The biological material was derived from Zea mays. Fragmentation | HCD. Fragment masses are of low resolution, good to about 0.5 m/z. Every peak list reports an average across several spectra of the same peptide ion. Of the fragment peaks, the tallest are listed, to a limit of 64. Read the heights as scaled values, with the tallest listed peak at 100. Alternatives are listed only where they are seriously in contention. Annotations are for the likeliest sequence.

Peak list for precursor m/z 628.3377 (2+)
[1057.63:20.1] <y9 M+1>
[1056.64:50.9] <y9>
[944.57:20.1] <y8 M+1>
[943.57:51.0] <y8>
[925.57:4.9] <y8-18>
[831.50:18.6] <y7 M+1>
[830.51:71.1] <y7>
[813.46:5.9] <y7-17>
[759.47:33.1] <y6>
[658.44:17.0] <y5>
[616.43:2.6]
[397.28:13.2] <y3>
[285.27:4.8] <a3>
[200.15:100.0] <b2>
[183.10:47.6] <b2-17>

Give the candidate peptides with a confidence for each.
AQLLATFNSYK [0.99]